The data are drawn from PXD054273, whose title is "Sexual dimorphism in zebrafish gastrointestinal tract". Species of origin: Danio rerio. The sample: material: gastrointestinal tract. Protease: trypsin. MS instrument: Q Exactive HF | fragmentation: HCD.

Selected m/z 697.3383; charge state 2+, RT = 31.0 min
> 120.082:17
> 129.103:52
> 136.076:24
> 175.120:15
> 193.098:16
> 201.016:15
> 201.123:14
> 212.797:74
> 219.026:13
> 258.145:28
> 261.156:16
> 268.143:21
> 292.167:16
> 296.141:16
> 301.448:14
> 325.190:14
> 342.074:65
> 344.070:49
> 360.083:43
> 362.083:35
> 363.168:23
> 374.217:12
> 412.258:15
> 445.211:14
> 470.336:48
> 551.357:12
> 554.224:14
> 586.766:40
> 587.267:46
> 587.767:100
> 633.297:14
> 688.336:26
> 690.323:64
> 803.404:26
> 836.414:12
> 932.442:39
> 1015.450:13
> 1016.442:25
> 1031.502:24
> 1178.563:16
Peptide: QSFVEIGGSDAQR, 0.99
Mods: none
Mass error: -0.9 ppm
Intensity explained: 22%
Bonds covered: 7 of 12
Protein match: Tetratricopeptide repeat protein 38 (ttc38, A3KPN8)
Residues: 402-414
Organism: Danio rerio
Identified fragments: 175.120 y1 +R; 374.217 y3 +AQ; 633.297 y6 +GSD; 690.323 y7 +G; 803.404 y8 +I; 932.442 y9 +E; 363.168 b3 +QSF; 445.211 b4-NH3; 688.336 prec-H2O^2; 120.082 imm. F